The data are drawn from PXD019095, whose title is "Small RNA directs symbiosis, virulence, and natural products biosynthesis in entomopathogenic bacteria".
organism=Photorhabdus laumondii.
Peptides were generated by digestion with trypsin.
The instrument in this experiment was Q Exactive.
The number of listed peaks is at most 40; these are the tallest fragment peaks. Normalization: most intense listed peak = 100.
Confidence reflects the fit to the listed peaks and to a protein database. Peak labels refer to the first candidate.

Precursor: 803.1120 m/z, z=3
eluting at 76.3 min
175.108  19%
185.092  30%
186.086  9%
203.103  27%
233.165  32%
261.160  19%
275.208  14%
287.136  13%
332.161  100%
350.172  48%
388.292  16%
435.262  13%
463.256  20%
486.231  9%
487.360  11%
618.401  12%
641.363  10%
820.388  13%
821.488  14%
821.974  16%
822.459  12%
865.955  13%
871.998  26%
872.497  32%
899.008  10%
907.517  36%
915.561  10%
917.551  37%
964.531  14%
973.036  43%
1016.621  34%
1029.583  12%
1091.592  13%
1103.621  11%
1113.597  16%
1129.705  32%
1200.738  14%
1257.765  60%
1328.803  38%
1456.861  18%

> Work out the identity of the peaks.
* 275.208 = y2
* 388.292 = y3
* 487.360 = y4
* 618.401 = y5
* 917.551 = y8
* 1016.621 = y9
* 1129.705 = y10
* 1200.738 = y11
* 1257.765 = y12
* 1328.803 = y13
* 1456.861 = y14
* 871.998 = y17 2+
* 907.517 = y18 2+
* 973.036 = y19 2+
* 1029.583 = y20 2+
* 203.103 = b2
* 350.172 = b3
* 463.256 = b4
* 899.008 = y18-NH3 2+
* 964.531 = y19-NH3 2+
* 185.092 = b2-H2O
* 332.161 = b3-H2O
* 175.108 = a2
* 435.262 = a4
* 186.086 = internal-GQ
* 233.165 = internal-FI-CO
* 261.160 = internal-FI
* 287.136 = internal-TGQ
* 872.497 = y17 2+ isotope

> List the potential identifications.
TTFIMATGQQAGALVDALMVLKK
Estimated confidence: 99%

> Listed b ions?
b2, b3 and b4.

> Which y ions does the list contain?
y2, y3, y4, y5, y8, y9, y10, y11, y12, y13, y14, y17, y18, y19 and y20.

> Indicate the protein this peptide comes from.
Bifunctional chorismate mutase/prephenate dehydratase (pheA, A0A6L9JQ60), residues 297 to 319.